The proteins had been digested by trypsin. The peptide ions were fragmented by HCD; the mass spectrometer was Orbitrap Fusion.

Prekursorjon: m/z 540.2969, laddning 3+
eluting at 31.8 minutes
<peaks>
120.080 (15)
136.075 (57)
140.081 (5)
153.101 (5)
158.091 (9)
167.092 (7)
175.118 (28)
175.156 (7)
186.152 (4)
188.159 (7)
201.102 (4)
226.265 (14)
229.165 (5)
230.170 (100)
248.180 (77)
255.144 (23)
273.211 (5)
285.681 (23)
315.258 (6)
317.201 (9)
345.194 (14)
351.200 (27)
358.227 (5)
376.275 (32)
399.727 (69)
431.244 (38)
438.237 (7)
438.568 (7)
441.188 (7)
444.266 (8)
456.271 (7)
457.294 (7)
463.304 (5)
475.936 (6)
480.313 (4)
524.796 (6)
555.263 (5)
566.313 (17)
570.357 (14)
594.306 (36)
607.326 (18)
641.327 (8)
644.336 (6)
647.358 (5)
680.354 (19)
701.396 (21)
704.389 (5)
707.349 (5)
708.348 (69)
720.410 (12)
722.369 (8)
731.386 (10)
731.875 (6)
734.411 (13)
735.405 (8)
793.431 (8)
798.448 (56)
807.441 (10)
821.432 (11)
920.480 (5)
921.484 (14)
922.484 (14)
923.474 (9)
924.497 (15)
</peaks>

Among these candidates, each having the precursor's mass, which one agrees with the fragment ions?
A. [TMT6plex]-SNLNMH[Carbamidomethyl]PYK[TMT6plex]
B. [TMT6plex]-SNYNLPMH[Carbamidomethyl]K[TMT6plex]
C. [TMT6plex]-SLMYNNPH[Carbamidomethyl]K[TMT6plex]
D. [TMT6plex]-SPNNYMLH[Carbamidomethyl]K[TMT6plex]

It's B: [TMT6plex]-SNYNLPMH[Carbamidomethyl]K[TMT6plex].

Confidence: 90%
What each peak is: 136.075: imm Y, 230.170: whole tag, 285.681: y2++, 317.201: b1+, 351.200: y3++, 376.275: y1+, 399.727: y4++, 431.244: b2+, 456.271: y5++, 566.313: a3+, 570.357: y2+, 594.306: b3+, 680.354: a4+, 701.396: y3+, 708.348: b4+, 798.448: y4+, 821.432: b5+